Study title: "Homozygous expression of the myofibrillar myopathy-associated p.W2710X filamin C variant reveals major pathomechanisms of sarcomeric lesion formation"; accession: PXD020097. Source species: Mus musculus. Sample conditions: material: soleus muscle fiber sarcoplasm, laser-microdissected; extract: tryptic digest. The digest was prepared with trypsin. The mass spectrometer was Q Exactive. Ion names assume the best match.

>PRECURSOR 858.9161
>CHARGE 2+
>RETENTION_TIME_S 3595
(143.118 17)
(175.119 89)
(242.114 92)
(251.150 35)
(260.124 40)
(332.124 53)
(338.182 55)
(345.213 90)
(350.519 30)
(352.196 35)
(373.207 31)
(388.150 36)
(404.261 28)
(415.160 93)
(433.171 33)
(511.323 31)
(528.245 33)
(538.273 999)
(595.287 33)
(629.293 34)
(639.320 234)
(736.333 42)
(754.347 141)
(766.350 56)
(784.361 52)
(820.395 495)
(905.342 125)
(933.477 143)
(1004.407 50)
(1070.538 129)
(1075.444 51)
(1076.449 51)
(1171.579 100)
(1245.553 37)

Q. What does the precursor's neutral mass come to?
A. The calculation (m/z − 1.00728) × 2 returns 1715.818 Da.

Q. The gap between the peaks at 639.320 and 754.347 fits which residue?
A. The difference is 115.027, which corresponds to aspartate (D), residue mass 115.027.

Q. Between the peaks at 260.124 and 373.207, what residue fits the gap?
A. The peaks are 113.083 apart, matching leucine or isoleucine (L/I) with residue mass 113.084.

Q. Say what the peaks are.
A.
- y1, 175.119
- b3-H2O, 242.114
- b3, 260.124
- a4, 345.213
- b4, 373.207
- y4, 538.273
- y5, 639.320
- y6-H2O, 736.333
- y6, 754.347
- y7, 905.342
- y8, 1004.407
- y9, 1075.444
- y9 M+1, 1076.449
- y11, 1245.553

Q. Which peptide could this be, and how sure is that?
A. TTGLVGLAVC[Trioxidation]DTPHER
Confidence: 90%

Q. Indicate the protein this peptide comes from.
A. NADH dehydrogenase [ubiquinone] 1 alpha subcomplex subunit 5 (Ndufa5, Q9CPP6), residues 8 to 23.

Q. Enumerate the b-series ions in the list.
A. b3 and b4.

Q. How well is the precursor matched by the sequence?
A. The computed m/z is 858.9147; the error is therefore +1.6 ppm.